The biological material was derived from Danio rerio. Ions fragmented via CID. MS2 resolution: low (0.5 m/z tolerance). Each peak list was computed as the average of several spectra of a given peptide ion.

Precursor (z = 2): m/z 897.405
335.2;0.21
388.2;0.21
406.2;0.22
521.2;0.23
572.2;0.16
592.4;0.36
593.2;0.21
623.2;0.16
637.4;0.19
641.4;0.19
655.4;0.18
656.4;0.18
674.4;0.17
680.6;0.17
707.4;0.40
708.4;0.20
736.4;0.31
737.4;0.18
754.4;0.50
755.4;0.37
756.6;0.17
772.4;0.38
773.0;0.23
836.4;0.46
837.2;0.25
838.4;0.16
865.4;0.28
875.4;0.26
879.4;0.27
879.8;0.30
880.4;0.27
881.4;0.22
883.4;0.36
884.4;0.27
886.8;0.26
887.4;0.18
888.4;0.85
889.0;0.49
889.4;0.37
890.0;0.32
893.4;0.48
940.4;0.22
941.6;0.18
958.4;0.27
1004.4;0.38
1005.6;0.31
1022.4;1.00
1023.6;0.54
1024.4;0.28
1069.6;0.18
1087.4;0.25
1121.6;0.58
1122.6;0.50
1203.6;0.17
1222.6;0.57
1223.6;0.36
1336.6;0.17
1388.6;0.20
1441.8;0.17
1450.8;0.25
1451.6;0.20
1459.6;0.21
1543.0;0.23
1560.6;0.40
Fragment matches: y(3) at 335.2, y(4) at 406.2, y(5) at 521.2, y(6) at 592.4, y(7) at 707.4, y(8) at 836.4, y(9) at 893.4, y(10) at 1022.4, y(11) at 1121.6, y(12) at 1222.6, y(14) at 1450.8, b(7) at 572.2, b(9) at 772.4, b(11) at 958.4, b(12) at 1087.4, b(15) at 1388.6, b(16) at 1459.6, b(17) at 1560.6, y(4)-H2O at 388.2, y(9)-H2O at 875.4, b(8)-H2O at 655.4, b(9)-H2O at 754.4, b(10)-H2O at 883.4, b(11)-H2O at 940.4, b(12)-H2O at 1069.6, prec-H2O²⁺ at 888.4, y(7) 13C at 708.4, y(10) 13C at 1023.6, y(11) 13C at 1122.6, y(12) 13C at 1223.6
Suggested sequence: GGSAADLTVEGEDADATSK 0.99
Calculated monoisotopic mass: 1792.7963 Da
Matched intensity: 57%
Bonds covered: 12 of 18
Order taken from the database: G1-A5, D6-L7, S18-K19